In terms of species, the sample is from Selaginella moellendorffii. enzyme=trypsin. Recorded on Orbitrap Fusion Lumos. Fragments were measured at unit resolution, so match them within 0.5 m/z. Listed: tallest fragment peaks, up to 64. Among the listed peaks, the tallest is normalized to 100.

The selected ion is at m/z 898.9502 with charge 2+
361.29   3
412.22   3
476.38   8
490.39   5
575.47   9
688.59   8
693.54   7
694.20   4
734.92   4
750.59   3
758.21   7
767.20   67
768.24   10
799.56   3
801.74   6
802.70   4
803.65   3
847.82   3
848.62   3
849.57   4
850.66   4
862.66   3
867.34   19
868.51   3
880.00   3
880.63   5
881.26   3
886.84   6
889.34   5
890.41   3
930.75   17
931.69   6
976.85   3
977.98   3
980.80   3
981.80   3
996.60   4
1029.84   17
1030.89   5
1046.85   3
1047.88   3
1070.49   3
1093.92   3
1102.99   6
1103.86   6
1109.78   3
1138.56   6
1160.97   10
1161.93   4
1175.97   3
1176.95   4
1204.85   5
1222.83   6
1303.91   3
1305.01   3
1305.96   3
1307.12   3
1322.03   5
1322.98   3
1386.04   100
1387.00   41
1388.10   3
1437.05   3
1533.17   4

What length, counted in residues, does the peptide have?
Residue count: 15.

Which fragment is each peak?
y3+ = 361.29, y4+ = 476.38, y5+ = 575.47, y6+ = 688.59, y7+ = 801.74, y8+ = 930.75, y9+ = 1029.84, y10+ = 1160.97, y12+ = 1386.04, y13++ = 767.20, b3+ = 412.22, b7+ = 867.34, b8+ = 996.60, b9+ = 1109.78, b10+ = 1222.83, b11+ = 1322.03, b12+ = 1437.05, b6-H2O+ = 750.59, b7-H2O+ = 849.57, b10-H2O+ = 1204.85, b11-H2O+ = 1303.91, y7+ isotope = 802.70, b7+ isotope = 868.51, y8+ isotope = 931.69, y9+ isotope = 1030.89, y10+ isotope = 1161.93, b11+ isotope = 1322.98, y12+ isotope = 1387.00

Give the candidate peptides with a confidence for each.
TYM[+15.9949]PQMVELLVDSVR
Conf.: 0.99

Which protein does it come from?
Alpha-MPP (SELMODRAFT_183257, D8SW59), residues 168 to 182; it is shared, with other genes numbering 1.